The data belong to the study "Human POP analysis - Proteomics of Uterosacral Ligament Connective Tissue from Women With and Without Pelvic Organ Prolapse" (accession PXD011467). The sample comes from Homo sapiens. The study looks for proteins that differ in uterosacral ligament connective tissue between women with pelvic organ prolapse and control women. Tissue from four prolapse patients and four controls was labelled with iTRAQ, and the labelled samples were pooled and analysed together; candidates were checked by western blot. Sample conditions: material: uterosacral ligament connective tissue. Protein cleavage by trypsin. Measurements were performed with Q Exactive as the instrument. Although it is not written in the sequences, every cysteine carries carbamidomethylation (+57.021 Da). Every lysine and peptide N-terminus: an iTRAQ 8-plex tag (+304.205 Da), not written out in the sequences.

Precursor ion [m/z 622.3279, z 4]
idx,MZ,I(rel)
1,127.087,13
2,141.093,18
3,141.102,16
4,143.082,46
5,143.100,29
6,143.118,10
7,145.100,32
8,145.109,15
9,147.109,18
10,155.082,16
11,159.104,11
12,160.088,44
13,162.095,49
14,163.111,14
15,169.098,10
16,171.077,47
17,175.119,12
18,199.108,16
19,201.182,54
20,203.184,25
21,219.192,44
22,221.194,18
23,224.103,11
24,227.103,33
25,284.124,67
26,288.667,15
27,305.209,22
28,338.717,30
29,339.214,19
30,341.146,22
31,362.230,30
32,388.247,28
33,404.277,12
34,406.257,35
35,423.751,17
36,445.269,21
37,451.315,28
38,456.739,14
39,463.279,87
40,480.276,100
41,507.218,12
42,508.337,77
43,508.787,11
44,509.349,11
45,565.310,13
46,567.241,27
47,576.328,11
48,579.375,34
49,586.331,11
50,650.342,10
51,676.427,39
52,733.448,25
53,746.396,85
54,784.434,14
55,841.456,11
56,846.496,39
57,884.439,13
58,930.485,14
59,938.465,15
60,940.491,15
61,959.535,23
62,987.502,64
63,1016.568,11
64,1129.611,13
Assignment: TGP[+15.9949]P[+15.9949]GPSGISGP[+15.9949]P[+15.9949]GP[+15.9949]P[+15.9949]GPAGK
Posterior probability: 0.75
Next best: none close
Fragment matches: 480.276 is y7++, 463.279 is b2, 746.396 is b5, 508.337 is y2, 284.124 is int GP[+15.9949]P[+15.9949], 987.502 is b8, 171.077 is int GP[+15.9949], 143.082 is int GP[+15.9949]-CO, 846.496 is y6, 676.427 is y4, 406.257 is b1, 579.375 is y3, 227.103 is int P[+15.9949]P[+15.9949], 338.717 is y4++, 451.315 is y1, 567.241 is int P[+15.9949]P[+15.9949]GP[+15.9949]P[+15.9949]G, 733.448 is y5, 959.535 is y7, 341.146 is int GP[+15.9949]P[+15.9949]G, 305.209 is tag ion, 445.269 is b2-H2O, 423.751 is y6++, 155.082 is int GP, 141.102 is int PA-CO, 199.108 is int P[+15.9949]P[+15.9949]-CO, 930.485 is b7, 565.310 is y9++, 1129.611 is y9, 127.087 is int GP-CO, 576.328 is b3, 508.787 is y8++, 1016.568 is y8, 169.098 is int PA, 650.342 is y11++